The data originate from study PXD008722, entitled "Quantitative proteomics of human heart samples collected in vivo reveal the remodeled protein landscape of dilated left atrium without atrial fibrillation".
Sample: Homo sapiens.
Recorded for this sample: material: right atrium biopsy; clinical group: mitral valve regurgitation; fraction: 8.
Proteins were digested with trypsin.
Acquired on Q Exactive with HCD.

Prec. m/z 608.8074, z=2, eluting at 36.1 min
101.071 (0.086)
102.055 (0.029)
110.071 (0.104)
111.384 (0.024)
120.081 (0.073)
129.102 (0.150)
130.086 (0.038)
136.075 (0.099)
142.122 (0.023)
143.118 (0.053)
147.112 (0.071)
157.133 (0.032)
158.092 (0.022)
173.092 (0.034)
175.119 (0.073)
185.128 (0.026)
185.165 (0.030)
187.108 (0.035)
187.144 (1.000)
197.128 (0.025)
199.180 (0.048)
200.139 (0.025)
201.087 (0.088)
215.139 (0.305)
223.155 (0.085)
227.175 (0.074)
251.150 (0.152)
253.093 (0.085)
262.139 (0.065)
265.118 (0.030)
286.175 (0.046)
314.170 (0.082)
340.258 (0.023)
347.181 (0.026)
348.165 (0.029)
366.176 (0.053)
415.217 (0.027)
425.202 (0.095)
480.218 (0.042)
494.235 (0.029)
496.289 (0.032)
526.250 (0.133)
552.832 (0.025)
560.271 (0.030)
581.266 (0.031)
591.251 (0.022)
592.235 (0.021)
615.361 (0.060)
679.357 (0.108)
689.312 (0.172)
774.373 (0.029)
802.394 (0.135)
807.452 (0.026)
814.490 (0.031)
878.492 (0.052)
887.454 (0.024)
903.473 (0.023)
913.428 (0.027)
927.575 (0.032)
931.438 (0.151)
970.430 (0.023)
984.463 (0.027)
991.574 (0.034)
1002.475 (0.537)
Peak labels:
| m/z | ion |
|---|---|
| 102.06 | immonium E |
| 129.10 | y1-H2O |
| 130.09 | y1-NH3 |
| 136.08 | immonium Y |
| 147.11 | y1 |
| 157.13 | int(LA-CO) |
| 173.09 | int(AE-CO) |
| 185.13 | int(LA) |
| 187.14 | a2 |
| 197.13 | b2-H2O |
| 201.09 | int(AE) |
| 215.14 | b2 |
| 262.14 | y2 |
| 265.12 | int(YT) |
| 286.18 | b3 |
| 314.17 | int(LAE) |
| 415.22 | b4 |
| 425.20 | y3 |
| 526.25 | y4 |
| 689.31 | y5 |
| 802.39 | y6 |
| 913.43 | y7-H2O |
| 931.44 | y7 |
| 984.46 | y8-H2O |
| 1002.48 | y8 |
Proposed peptide: TLAELYTYDK, confident, 99%
PTMs: none | Elemental formula: C56H85N11O19 | Matched intensity: 66% | From protein: Vacuolar protein sorting-associated protein 41 homolog (VPS41, P49754) | Observed mass: 1215.600 Da | Residues whose order the peaks leave open: T1-L2